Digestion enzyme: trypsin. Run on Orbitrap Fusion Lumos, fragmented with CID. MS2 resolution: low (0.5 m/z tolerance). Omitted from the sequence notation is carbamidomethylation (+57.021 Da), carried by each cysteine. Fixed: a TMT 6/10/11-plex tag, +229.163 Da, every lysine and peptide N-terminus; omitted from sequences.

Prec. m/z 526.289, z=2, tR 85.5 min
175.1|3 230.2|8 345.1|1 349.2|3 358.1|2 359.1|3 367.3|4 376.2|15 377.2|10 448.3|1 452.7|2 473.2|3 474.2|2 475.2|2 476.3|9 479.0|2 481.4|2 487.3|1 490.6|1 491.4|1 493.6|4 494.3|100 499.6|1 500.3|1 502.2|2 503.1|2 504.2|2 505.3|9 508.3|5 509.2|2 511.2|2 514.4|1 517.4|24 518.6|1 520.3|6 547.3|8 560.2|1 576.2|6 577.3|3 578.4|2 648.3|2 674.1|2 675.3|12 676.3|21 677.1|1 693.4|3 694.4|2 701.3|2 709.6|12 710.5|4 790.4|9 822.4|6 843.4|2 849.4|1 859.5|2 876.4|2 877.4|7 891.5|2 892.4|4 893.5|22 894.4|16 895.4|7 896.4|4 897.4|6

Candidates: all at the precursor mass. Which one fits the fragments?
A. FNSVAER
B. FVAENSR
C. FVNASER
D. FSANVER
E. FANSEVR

B (FVAENSR). Matched b and y ions by option: 8 for A, 11 for B, 6 for C, 5 for D and 6 for E.

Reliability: almost certain
What each peak is: 175.1 [y(1)]; 376.2 [y(3)]; 505.3 [y(4)]; 576.2 [y(5)]; 675.3 [y(6)]; 377.2 [b(1)]; 476.3 [b(2)]; 547.3 [b(3)]; 676.3 [b(4)]; 790.4 [b(5)]; 877.4 [b(6)]; 358.1 [y(3)-H2O]; 359.1 [y(3)-NH3]; 349.2 [a(1)]; 517.4 [precursor-H2O^2]; 577.3 [y(5) isotope]